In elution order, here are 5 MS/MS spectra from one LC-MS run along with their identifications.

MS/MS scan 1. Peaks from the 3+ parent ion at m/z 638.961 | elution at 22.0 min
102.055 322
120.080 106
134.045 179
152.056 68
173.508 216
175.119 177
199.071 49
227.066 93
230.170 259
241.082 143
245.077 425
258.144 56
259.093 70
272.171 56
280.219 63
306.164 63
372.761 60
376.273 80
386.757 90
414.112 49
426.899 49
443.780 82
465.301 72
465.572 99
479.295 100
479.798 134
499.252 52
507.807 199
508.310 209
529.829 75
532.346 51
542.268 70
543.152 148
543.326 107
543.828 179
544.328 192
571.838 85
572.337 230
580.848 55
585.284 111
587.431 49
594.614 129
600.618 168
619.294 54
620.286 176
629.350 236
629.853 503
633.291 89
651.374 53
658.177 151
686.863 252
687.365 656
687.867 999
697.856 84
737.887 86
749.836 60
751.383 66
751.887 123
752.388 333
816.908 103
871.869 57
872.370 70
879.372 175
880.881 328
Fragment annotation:
E immonium: 102.055
y1+: 134.045
intact tag: 230.170
y2-H2O+: 245.077
b3++: 386.757
y3+: 414.112
b5++: 443.780
b6++: 479.295
b7++: 507.807
b7++ M+1: 508.310
y4+: 543.152
b8++: 543.326
b9++: 571.838
b1+: 587.431
b10++: 629.350
precursor-NH3+++: 633.291
y5+: 658.177
b11++: 686.863
b12++: 751.383
First choice: (tmt)-K(tmt)GQGGAGAGDDEEED plus a sodium ion in place of a proton (+21.982 Da), site not determined 90%
Protein: Small ribosomal subunit protein uS4 (RPS9, P46781) | Location: 180-194 | Protein's organism: Homo sapiens | Precursor neutral mass: 1913.861 Da

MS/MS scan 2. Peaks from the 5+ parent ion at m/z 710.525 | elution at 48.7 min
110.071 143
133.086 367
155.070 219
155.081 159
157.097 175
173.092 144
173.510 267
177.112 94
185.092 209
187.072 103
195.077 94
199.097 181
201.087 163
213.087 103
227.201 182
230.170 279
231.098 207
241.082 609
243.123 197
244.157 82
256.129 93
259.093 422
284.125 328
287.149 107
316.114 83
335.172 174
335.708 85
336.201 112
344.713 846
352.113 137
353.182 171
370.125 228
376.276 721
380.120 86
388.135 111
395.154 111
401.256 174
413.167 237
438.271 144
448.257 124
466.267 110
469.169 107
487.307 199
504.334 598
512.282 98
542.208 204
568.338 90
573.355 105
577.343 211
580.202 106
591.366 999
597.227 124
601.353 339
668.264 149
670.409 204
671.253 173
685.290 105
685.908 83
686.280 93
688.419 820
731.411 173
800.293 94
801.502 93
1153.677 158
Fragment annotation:
H immonium: 110.071
PG internal: 155.081
PS-CO internal: 157.097
a2+: 173.092
PS internal: 185.092
EG internal: 187.072
b2+: 201.087
intact tag: 230.170
EE-CO internal: 231.098
EE-H2O internal: 241.082
y2-NH3++: 244.157
PAS internal: 256.129
EE internal: 259.093
PGE internal: 284.125
GEE internal: 316.114
y4-H2O++: 335.708
y4-NH3++: 336.201
y4++: 344.713
PPAS internal: 353.182
EEE-H2O internal: 370.125
y1+: 376.276
EEE internal: 388.135
y5++: 401.256
PGEE internal: 413.167
PPASL internal: 466.267
b5-NH3+: 469.169
y2-NH3+: 487.307
y2+: 504.334
PGEEE internal: 542.208
y9-H2O++: 568.338
y3-H2O+: 573.355
y9++: 577.343
y3+: 591.366
b6-NH3+: 597.227
b7-NH3+: 668.264
y4-H2O+: 670.409
PGEEEE internal: 671.253
b7+: 685.290
y4+: 688.419
y5+: 801.502
y9+: 1153.677
First choice: AEGNNQAPGEEEEEEEEATNTHPPASLPSQK(tmt) 90%
Intensity explained: 74% | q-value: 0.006 | Protein: Chromogranin-A (CHGA, P10645) | Location: 163-193 | Protein's organism: Homo sapiens | Precursor neutral mass: 3547.589 Da

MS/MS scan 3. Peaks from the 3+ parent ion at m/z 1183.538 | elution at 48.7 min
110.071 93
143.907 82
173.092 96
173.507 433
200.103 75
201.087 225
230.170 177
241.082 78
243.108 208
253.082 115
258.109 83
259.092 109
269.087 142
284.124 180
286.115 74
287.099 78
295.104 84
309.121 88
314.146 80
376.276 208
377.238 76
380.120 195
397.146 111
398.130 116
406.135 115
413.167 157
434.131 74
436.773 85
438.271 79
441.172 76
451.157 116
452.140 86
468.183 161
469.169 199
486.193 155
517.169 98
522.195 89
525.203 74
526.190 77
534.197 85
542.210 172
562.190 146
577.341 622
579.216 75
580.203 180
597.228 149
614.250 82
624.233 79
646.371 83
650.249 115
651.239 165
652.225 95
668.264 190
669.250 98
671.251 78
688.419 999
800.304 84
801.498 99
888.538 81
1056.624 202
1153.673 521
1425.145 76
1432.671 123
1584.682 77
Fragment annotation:
H immonium: 110.071
a2+: 173.092
QA internal: 200.103
b2+: 201.087
intact tag: 230.170
EE-H2O internal: 241.082
NQ internal: 243.108
b3+: 258.109
EE internal: 259.092
PGE internal: 284.124
GNN internal: 286.115
NQA internal: 314.146
y1+: 376.276
PGEE internal: 413.167
b5-H2O+: 468.183
b5-NH3+: 469.169
b5+: 486.193
PGEEE internal: 542.210
y9++: 577.341
b6-NH3+: 597.228
b6+: 614.250
b7-NH3+: 668.264
PGEEEE internal: 671.251
y4+: 688.419
y5+: 801.498
y6+: 888.538
y8+: 1056.624
y9+: 1153.673
y24++: 1432.671
First choice: AEGNNQAPGEEEEEEEEATNTHPPASLPSQK(tmt) 90%
Intensity explained: 60% | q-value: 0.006 | Protein: Chromogranin-A (CHGA, P10645) | Location: 163-193 | Protein's organism: Homo sapiens | Precursor neutral mass: 3547.592 Da

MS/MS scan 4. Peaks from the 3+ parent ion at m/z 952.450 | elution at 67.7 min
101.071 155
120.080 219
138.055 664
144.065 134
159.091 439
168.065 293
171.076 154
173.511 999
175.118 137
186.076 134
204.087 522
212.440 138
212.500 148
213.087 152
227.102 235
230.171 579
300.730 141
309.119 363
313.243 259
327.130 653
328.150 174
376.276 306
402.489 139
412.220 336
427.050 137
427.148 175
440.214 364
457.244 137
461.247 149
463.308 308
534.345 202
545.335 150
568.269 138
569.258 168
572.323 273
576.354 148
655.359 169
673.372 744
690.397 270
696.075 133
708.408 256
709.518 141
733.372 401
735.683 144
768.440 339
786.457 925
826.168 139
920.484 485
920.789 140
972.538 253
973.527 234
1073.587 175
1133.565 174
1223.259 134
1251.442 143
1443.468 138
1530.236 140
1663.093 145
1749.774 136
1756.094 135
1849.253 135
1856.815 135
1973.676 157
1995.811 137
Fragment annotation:
Q immonium: 101.071
W immonium: 159.091
intact tag: 230.171
b3+: 572.323
y3+: 576.354
b4-H2O+: 655.359
b4+: 673.372
y4+: 690.397
b5-H2O+: 768.440
b5+: 786.457
b6+: 972.538
b7+: 1073.587
y8+: 1133.565
First choice: (tmt)-DNLTLWTSDM(ox)QGDGEEQNK(tmt)EA 90%
Intensity explained: 28% | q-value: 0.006 | Protein: 14-3-3 protein epsilon (YWHAE, P62258) | Location: 226-246 | Protein's organism: Homo sapiens | Precursor neutral mass: 2854.328 Da | Cleavage: one end was not made by the enzyme

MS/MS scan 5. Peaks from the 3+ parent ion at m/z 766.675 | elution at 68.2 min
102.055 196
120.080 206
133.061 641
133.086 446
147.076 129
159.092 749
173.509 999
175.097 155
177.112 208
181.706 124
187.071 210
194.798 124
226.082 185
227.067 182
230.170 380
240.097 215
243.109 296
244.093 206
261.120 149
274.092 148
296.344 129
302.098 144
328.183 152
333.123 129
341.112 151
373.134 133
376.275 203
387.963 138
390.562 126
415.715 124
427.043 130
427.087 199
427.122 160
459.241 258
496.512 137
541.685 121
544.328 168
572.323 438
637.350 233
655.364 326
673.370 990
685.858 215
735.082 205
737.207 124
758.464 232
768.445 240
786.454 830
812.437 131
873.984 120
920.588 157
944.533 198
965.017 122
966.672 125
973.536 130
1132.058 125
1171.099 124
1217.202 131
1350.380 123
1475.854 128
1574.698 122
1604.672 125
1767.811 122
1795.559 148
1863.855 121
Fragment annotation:
E immonium: 102.055
y1+: 133.061
W immonium: 159.092
intact tag: 230.170
y2-H2O+: 243.109
y2-NH3+: 244.093
y2+: 261.120
DGE internal: 302.098
M(ox)QG internal: 333.123
y3-NH3+: 373.134
b2+: 459.241
a3+: 544.328
b3+: 572.323
b4-H2O+: 655.364
b4+: 673.370
a5+: 758.464
b5-H2O+: 768.445
b5+: 786.454
First choice: (tmt)-DNLTLWTSDM(ox)QGDGEEQN 85%
Intensity explained: 44% | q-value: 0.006 | Protein: 14-3-3 protein epsilon (YWHAE, P62258) | Location: 226-243 | Protein's organism: Homo sapiens | Precursor neutral mass: 2297.003 Da | Cleavage: one end was not made by the enzyme

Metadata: In terms of species, the sample is from Homo sapiens. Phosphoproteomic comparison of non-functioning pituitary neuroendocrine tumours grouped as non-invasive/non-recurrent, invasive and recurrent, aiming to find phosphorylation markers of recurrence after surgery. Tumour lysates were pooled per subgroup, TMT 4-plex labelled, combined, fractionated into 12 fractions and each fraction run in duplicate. Conditions of this sample: material: pituitary tumour tissue; clinical group: non-functioning pituitary tumour; extract: TiO2 phosphopeptide enrichment; tmt channels: non-invasive/non-recurrent (126), invasive (127, 129), recurrent (130); fraction: bRPLC fraction 2. The peptides result from digestion with trypsin. Instrument = LTQ Orbitrap; fragmentation = HCD.